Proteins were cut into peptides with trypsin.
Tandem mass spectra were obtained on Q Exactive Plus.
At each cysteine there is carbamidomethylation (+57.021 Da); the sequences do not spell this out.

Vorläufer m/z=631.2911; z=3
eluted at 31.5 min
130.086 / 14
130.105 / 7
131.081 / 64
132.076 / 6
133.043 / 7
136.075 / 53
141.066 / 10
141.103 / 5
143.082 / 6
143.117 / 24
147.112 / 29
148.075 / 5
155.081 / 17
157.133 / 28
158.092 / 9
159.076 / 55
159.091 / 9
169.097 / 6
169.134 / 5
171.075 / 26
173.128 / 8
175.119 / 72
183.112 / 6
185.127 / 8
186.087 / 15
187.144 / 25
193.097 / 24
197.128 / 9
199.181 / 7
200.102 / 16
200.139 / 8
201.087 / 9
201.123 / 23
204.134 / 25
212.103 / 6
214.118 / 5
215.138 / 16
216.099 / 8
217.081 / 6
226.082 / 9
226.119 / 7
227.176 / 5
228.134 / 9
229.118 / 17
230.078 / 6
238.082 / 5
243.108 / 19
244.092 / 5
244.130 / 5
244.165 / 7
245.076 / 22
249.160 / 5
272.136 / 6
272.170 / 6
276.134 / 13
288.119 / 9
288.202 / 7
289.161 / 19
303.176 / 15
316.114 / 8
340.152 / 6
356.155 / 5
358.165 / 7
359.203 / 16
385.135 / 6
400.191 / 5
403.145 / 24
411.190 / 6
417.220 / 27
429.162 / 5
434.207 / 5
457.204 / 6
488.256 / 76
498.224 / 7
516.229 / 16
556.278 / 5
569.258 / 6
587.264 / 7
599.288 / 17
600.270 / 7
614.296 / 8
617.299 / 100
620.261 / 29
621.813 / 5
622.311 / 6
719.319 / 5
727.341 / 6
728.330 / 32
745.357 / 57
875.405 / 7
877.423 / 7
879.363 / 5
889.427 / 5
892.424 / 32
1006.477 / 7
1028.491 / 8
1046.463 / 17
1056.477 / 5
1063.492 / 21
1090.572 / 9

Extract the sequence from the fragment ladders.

The precursor ion (m/z 631.2911, charge 3+) has a neutral mass of 1890.851 Da.

With water plus a proton (19.018) as the starting point, the y ladder from the C-terminus reads:
y1 175.119: +156.101 = R
y2 289.161: +114.042 = N
y3 417.220: +128.059 = Q
y4 488.256: +71.036 = A
y5 617.299: +129.043 = E
y6 745.357: +128.058 = Q
y7 892.424: +147.067 = F
y8 1006.477: +114.053 = N
y9 1063.492: +57.015 = G
Subtract the last y ion from the whole peptide (MH+): 828.37 = a gap that this step does not resolve

b ions read from the N-terminal end; the starting point is a proton (1.007):
b2 159.076: +158.069 = possibly A + S, or G + T
b3 288.119: +129.043 = E
b4 403.145: +115.026 = D
b5 516.229: +113.084 = L/I
b6 587.264: +71.035 = A

From b 587.264, y 1063.492 and the neutral mass: 242.11 = possibly E + L/I, or N + Q

Sequence with mass gaps: [gap 158.069]EDLA[gap 242.11]GNFQEAQNR. L = Leu or Ile.

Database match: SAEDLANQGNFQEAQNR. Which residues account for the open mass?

The gap of 158.069 is SA, calculated 158.069.
The gap of 242.11 is NQ, calculated 242.102.
Its calculated mass is 1890.846 Da, and the precursor gives 1890.851.

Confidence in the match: 0.99
Ions assigned:
131.081	a2
141.066	b2-H2O
157.133	int LA-CO
158.092	y1-NH3
159.076	b2
175.119	y1
185.127	int LA
186.087	int AN
200.102	int AQ
201.087	int AE
201.123	int DL-CO
217.081	int ED-CO
229.118	int DL
243.108	int NQ
245.076	int ED
272.136	y2-NH3
276.134	int FQ
288.119	b3
289.161	y2
316.114	int AED
385.135	b4-H2O
400.191	y3-NH3
403.145	b4
417.220	y3
457.204	int QEAQ
488.256	y4
498.224	b5-H2O
516.229	b5
569.258	b6-H2O
587.264	b6
599.288	y5-H2O
600.270	y5-NH3
617.299	y5
727.341	y6-H2O
728.330	y6-NH3
745.357	y6
875.405	y7-NH3
892.424	y7
1006.477	y8
1046.463	y9-NH3
1063.492	y9